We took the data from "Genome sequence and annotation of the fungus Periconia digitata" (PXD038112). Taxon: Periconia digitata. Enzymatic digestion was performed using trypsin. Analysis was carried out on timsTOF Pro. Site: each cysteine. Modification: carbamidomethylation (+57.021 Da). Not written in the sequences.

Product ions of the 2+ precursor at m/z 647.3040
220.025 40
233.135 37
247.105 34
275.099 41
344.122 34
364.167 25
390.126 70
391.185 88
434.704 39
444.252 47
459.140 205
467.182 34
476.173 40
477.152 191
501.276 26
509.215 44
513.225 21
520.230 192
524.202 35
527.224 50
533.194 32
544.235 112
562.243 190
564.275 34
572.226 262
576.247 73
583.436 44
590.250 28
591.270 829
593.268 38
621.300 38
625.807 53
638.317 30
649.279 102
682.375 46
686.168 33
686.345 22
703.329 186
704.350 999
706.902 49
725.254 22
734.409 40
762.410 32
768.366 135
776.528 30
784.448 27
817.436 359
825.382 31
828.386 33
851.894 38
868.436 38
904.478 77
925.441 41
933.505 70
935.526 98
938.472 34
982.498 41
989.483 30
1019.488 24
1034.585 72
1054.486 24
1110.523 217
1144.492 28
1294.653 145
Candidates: {"(-17.03)-QYDSILAEESR": "highly likely"}
Chemical formula: C55H84N14O22
Monoisotopic mass: 1292.5885 Da
Bond coverage: 7 of 10
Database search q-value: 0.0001
From protein: Septin-type G domain-containing protein (PDIGIT_LOCUS3122, A0A9W4U9E9)
Organism: Periconia digitata
Neutral mass: 1292.593 Da
Order taken from the database: Q1-Y2, E9-R11
Peak annotations: 704.35 y6; 591.27 y5; 817.44 y7; 572.23 b5-H2O; 459.14 b4-H2O; 520.23 y4; 477.15 b4; 562.24 a5; 703.33 b6; 391.19 y3; 904.48 y8; 390.13 b3; 275.10 b2; 247.11 a2; 590.25 b5; 1019.49 y9; 686.35 y6-H2O